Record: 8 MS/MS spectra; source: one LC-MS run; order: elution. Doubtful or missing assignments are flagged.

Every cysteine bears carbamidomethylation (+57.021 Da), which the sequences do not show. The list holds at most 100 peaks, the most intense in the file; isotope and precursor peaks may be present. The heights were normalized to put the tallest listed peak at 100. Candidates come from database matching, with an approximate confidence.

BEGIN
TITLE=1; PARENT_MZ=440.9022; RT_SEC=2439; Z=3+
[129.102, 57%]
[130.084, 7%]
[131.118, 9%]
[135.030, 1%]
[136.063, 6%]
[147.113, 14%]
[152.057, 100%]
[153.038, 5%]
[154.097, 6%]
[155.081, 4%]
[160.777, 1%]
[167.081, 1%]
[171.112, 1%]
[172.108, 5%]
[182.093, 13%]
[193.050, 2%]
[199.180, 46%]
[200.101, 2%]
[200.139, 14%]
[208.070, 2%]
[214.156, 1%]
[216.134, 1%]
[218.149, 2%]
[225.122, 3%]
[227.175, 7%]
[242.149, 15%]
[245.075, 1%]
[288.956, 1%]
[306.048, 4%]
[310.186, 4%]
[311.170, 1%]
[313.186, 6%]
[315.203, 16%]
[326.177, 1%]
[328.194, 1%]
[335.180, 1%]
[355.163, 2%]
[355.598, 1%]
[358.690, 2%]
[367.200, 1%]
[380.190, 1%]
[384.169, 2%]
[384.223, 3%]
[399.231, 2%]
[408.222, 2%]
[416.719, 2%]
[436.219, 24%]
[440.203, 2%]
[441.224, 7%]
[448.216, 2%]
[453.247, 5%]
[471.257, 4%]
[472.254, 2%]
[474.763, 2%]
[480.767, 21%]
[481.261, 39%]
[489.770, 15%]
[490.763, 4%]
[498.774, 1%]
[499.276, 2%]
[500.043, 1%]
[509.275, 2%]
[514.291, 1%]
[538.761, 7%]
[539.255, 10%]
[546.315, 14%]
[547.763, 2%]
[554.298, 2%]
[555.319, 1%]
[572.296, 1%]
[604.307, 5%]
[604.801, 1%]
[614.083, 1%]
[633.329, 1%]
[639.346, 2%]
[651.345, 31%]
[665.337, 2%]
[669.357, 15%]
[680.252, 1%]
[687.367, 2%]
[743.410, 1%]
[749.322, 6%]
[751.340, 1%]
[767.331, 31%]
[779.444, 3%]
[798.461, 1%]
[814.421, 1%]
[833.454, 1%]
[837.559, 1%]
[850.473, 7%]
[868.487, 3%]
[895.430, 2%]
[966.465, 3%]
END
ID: ILQAKPTSS[+79.9663]PAK - 0.60 or ILQAKPTS[+79.9663]SPAK - 0.20 or ILQAKPT[+79.9663]SSPAK - 0.15
Same sequence; the site is what is uncertain.
Protein match: Treacle protein (TCOF1, Q13428)
Ion assignments under the best match: {"129.102": "y1-H2O+", "199.180": "a2+", "767.331": "y7+", "315.203": "y3+", "669.357": "y7-H3PO4+", "200.139": "y2-H2O+", "147.113": "y1+", "539.255": "y10-NH3++", "227.175": "b2+", "538.761": "y10-H2O++", "130.084": "y1-NH3+", "313.186": "int. LQA", "749.322": "y7-H2O+", "604.307": "y11++", "471.257": "y5-H3PO4+", "868.487": "y9-H3PO4+", "384.223": "y4-H3PO4+", "966.465": "y9+", "895.430": "y8+", "448.216": "y8++", "384.169": "y7++", "399.231": "y8-H3PO4++", "547.763": "y10++", "218.149": "y2+", "555.319": "y11-H3PO4++", "572.296": "y6-H3PO4+", "498.774": "y10-H3PO4++", "335.180": "y7-H3PO4++"}

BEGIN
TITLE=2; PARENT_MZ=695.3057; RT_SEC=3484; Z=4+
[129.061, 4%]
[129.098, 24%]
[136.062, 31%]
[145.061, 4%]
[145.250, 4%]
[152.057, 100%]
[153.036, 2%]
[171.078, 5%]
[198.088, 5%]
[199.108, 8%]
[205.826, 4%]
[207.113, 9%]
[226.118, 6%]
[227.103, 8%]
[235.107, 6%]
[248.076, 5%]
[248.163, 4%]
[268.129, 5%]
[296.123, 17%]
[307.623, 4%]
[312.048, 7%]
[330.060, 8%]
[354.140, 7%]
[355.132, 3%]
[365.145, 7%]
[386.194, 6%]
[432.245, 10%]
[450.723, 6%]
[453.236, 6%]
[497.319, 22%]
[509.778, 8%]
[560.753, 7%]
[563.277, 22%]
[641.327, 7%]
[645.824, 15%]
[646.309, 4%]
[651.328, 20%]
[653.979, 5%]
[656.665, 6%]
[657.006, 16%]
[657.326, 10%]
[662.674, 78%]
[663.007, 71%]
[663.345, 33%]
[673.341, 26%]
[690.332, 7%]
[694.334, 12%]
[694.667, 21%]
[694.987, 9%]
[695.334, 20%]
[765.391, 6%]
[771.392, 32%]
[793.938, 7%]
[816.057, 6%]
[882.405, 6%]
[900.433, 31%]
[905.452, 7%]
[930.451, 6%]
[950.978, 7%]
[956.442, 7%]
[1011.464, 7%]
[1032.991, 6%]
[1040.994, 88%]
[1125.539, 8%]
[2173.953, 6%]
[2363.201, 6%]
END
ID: AGSSS[+79.9663]PEPWARPSCTPQEGGCPRPK at M+2 - 0.40 or AGS[+79.9663]SSPEPWARPSCTPQEGGCPRPK at M+2 - 0.10 or AGSS[+79.9663]SPEPWARPSCTPQEGGCPRPK at M+2 - 0.10
Same sequence; the site is what is uncertain.
Ion assignments under the best match: {"1040.994": "y18++", "771.392": "y7+", "900.433": "y8+", "563.277": "y10++", "497.319": "y4+", "1125.539": "y10+", "1011.464": "y9-NH3+", "450.723": "y8++", "198.088": "b3-H2O+"}

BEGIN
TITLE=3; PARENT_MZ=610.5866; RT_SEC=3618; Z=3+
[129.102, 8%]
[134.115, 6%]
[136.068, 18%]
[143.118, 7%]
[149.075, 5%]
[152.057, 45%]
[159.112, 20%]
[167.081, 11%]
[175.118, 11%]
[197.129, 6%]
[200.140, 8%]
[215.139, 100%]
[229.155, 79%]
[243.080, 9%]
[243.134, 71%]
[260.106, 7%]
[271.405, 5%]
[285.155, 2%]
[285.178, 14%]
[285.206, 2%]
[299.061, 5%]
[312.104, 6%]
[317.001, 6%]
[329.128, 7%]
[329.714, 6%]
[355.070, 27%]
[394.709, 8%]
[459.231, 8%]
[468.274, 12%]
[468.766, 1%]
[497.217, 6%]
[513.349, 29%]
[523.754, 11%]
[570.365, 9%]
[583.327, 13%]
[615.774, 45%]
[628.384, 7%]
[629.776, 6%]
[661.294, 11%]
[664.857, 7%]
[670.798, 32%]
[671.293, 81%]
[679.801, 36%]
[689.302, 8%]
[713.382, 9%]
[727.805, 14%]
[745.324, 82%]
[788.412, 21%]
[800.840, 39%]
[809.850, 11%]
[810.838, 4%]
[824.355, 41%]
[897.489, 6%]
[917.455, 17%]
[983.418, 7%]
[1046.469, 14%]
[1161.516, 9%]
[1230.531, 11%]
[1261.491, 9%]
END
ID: LEMQS[+79.9663]DEECDRKPL - 0.99
Mass error: +0.4 ppm
Intensity explained: 53%
Bonds covered: 8 of 13
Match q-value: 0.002
Protein match: Zinc finger protein Helios (IKZF2, Q9UKS7)
Order not fixed by the main ion series: L1-E2, M3-S5, R11-K12, P13-L14
Ion assignments: {"215.139": "a2+", "745.324": "y12-H3PO4++", "229.155": "y2+", "243.134": "b2+", "615.774": "y10-H3PO4++", "800.840": "b13-H3PO4++", "679.801": "y11-H3PO4++", "513.349": "y4+", "788.412": "y6+", "917.455": "y7+", "523.754": "y8++", "1230.531": "y10-H3PO4+", "809.850": "y13-H3PO4++", "1161.516": "y9+", "394.709": "y6++", "459.231": "y7++", "628.384": "y5+", "260.106": "int. MQ", "285.206": "int. RK"}

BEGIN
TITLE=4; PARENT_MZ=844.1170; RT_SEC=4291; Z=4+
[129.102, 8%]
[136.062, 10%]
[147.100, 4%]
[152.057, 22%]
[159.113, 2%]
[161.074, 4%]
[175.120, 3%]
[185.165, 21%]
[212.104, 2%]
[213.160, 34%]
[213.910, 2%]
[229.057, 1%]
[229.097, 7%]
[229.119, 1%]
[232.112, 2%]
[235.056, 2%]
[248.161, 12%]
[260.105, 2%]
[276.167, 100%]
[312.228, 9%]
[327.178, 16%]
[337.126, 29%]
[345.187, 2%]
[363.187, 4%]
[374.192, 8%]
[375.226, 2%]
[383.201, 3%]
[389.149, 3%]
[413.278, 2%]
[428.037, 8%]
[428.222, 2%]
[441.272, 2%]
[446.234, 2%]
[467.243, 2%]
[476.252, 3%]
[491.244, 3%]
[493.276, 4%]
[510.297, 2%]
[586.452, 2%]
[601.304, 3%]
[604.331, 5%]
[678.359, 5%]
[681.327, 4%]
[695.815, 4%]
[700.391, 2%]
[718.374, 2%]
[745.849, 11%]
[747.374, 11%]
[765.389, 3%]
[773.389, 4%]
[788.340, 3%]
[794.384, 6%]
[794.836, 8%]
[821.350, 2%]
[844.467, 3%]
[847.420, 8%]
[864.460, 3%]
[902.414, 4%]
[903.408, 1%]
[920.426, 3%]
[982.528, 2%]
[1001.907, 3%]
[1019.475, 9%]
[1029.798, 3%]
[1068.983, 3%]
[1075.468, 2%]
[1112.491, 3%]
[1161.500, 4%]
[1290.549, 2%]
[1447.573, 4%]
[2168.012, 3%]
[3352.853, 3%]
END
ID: GMPPGLQGQSVSSGSSEIKS[+79.9663]DDEGDENLQDTK at M+1 - 0.80
Ion assignments: {"248.161": "y2+", "1019.475": "y9+", "847.420": "y7+", "129.102": "y1-H2O+", "604.331": "y5+", "1161.500": "y22-H3PO4++", "161.074": "a2+", "681.327": "b7+", "363.187": "y3+", "1447.573": "y13-H3PO4+", "1029.798": "y29+++", "788.340": "y14-H3PO4++", "491.244": "y4+", "1001.907": "y17++", "718.374": "y6+"}

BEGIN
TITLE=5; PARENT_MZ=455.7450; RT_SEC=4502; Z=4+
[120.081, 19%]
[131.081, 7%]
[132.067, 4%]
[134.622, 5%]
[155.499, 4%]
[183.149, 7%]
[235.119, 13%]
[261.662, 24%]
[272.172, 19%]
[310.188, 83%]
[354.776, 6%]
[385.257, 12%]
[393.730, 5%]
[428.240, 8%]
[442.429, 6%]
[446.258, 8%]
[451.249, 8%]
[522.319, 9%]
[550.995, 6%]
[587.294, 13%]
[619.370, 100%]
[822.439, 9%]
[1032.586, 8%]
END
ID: ASTRPPTLS[+79.9663]PIPHIPR - 0.70 or AS[+79.9663]TRPPTLSPIPHIPR - 0.10 or ASTRPPT[+79.9663]LSPIPHIPR - 0.05
Same sequence; the site is what is uncertain.
Protein match: Retinoblastoma-associated protein (RB1, P06400)
Ion assignments under the best match: {"619.370": "y5+", "310.188": "y5++", "261.662": "y4++", "272.172": "y2+", "235.119": "int. PH", "385.257": "y3+", "522.319": "y4+", "822.439": "y14-H2O++", "131.081": "a2+"}

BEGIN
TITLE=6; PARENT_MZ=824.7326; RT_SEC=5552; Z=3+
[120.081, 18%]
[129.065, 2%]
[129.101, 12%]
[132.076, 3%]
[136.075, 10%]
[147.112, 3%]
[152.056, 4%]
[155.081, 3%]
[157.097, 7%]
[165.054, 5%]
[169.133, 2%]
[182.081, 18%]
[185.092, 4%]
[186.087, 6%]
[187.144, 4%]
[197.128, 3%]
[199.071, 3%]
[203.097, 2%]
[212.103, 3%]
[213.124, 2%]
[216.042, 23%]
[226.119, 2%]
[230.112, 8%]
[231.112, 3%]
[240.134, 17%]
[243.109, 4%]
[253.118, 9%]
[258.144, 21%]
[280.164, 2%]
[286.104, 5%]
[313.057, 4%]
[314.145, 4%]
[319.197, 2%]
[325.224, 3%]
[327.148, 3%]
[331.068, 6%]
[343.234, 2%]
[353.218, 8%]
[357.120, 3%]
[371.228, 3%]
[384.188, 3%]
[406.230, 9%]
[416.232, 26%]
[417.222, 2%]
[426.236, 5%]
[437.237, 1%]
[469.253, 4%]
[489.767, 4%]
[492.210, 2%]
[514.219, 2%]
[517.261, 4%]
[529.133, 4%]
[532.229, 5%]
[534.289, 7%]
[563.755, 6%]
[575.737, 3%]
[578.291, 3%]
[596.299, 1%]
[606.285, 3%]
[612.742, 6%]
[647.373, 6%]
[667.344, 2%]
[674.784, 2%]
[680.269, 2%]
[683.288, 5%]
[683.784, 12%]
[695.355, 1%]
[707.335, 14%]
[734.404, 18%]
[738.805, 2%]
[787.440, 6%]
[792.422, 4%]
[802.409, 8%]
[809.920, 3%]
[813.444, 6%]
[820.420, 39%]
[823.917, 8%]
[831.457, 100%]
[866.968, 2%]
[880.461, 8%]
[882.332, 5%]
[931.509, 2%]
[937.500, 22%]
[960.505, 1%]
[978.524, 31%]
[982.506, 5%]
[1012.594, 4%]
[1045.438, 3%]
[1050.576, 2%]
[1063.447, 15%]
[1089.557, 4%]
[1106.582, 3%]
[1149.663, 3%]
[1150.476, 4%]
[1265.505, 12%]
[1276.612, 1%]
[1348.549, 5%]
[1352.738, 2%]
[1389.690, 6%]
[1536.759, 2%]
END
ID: not identified

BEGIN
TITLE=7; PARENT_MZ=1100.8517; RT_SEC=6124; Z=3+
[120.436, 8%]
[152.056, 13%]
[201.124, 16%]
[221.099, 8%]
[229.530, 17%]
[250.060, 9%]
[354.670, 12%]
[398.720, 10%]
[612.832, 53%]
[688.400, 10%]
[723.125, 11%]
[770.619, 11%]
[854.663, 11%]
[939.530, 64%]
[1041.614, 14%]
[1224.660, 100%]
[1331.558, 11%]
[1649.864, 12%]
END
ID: SLLNLS[+79.9663]TNADSQSSSDFEVPSTPEAELPKR at M+1 - 0.10 or SLLNLSTNADSQSSS[+79.9663]DFEVPSTPEAELPKR at M+1 - 0.10 or SLLNLSTNADS[+79.9663]QSSSDFEVPSTPEAELPKR at M+1 - 0.10 or SLLNLSTNADSQS[+79.9663]SSDFEVPSTPEAELPKR at M+1 - 0.10
Same sequence; the site is what is uncertain.
Ion assignments under the best match: {"1224.660": "y11+", "939.530": "y8+", "612.832": "y11++", "201.124": "b2+"}

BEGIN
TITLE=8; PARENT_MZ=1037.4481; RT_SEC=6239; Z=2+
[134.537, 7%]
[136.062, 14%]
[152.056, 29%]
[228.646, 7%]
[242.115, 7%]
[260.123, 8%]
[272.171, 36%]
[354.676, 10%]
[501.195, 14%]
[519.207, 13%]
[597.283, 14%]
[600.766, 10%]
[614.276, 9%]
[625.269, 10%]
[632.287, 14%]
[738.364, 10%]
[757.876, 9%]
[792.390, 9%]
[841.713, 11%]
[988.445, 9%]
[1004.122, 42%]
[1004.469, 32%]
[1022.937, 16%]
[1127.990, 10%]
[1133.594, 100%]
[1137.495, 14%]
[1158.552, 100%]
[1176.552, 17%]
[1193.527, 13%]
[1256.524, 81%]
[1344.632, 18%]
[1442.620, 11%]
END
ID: SATSGDIWPGLSAYDNS[+79.9663]PR - 0.85
Mass error: -1.2 ppm
Intensity explained: 50%
Bonds covered: 5 of 18
Protein match: Bcl-2-associated transcription factor 1 (BCLAF1, Q9NYF8)
Order not fixed by the main ion series: S1-T3, S4-D6, P9-S17, P18-R19
Ion assignments: {"1158.552": "y11-H3PO4+", "1256.524": "y11+", "272.171": "y2+", "1004.469": "y9-H3PO4+", "1344.632": "y12-H3PO4+", "501.195": "b6-H2O+", "632.287": "b7+", "519.207": "b6+", "1442.620": "y12+", "988.445": "prec-H3PO4++", "614.276": "b7-H2O+", "260.123": "b3+", "242.115": "b3-H2O+"}

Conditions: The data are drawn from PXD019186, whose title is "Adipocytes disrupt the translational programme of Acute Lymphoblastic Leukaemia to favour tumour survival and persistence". The sample is from Homo sapiens. The sample: strain: Nalm-6; material: leukaemia cells isolated from co-culture; health: acute lymphoblastic leukaemia; medium: RPMI 1640 with 10% FBS; extract: phosphopeptides (TiO2 enrichment). enzyme=trypsin. MS instrument: Q Exactive.